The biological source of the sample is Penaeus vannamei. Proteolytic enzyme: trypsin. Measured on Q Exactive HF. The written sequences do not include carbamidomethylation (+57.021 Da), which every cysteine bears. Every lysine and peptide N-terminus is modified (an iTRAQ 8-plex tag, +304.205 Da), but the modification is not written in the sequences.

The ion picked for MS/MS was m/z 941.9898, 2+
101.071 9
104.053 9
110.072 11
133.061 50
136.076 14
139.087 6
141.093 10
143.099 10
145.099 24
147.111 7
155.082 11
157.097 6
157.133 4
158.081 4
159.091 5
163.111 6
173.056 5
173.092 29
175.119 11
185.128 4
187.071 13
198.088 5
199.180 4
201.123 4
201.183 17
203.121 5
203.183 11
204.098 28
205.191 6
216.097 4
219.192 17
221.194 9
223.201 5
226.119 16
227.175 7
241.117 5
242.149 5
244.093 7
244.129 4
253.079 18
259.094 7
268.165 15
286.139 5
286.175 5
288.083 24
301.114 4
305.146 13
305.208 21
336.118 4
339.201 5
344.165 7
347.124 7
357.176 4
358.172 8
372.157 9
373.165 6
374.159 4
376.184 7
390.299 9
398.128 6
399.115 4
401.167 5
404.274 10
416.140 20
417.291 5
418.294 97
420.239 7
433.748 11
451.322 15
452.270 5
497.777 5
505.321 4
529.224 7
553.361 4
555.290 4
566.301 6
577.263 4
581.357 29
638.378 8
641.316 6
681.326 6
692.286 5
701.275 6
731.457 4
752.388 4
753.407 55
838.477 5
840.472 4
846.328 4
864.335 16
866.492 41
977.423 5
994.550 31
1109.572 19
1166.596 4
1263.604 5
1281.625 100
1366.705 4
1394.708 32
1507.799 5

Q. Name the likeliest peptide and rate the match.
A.
1. IYGDIQDGDLLATAN (confidence 0.99)

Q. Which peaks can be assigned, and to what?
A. y1 (133.061); y2 (204.098); y3 (305.146); y4 (376.184); b1 (418.294); b2 (581.357); b3 (638.378); b4 (753.407); b5 (866.492); b6 (994.550); b7 (1109.572); b8 (1166.596); b9 (1281.625); b10 (1394.708); b11 (1507.799); y2-NH3 (187.071); y4-H2O (358.172); b9-H2O (1263.604); a1 (390.299); a2 (553.361); int AT-CO (145.099); int AT-H2O (155.082); int LA-CO (157.133); int GD (173.056); int AT (173.092); int LA (185.128); int LL-CO (199.180); int QD-CO (216.097); int ATA-H2O (226.119); int LL (227.175); int IQ (242.149); int QD (244.093); int ATA (244.129); int LAT-H2O (268.165); int GDI (286.139); int LAT (286.175); int DGD (288.083); int QDG (301.114); int YGD (336.118); int DIQ (357.176); int DGDL (401.167); int QDGD (416.140); immonium Q (101.071); immonium Y (136.076)

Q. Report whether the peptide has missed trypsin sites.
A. None were missed.

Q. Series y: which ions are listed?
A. y1, y2, y3 and y4.

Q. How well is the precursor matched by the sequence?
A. The m/z should be 941.9886 in theory, so the error is +1.3 ppm.